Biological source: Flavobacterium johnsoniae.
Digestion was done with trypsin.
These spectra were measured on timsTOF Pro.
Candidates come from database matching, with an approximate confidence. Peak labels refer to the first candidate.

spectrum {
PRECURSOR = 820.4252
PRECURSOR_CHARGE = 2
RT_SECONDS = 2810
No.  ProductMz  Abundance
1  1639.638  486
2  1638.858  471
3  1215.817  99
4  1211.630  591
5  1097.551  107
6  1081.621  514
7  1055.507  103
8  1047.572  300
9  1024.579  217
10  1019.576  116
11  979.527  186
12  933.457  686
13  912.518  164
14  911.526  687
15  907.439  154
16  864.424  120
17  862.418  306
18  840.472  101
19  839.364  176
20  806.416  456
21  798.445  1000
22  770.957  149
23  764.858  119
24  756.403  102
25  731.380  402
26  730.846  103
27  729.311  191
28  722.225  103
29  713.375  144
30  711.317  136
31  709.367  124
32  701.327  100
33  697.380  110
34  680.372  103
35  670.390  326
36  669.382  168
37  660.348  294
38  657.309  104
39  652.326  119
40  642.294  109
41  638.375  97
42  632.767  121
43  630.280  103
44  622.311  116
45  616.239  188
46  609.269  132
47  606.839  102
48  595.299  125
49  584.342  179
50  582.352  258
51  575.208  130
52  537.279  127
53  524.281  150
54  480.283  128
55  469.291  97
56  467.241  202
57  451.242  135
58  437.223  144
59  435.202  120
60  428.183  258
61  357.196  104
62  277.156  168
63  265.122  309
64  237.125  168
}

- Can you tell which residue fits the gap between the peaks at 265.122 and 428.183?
  That is a gap of 163.061, so it matches tyrosine (Y) (residue mass 163.063).

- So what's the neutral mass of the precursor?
  Neutral mass: 1638.836 Da; formula: (m/z − 1.00728) × 2.

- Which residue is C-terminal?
  K (lysine).

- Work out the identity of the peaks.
  237.125 -> a2; 265.122 -> b2; 428.183 -> b3; 582.352 -> y6; 606.839 -> y12(2+); 616.239 -> b5; 669.382 -> y7; 711.317 -> b6-18; 798.445 -> y8; 911.526 -> y9; 1081.621 -> y11

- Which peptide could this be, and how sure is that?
  1. TYYMGLLESPIAGPK	firm, 99%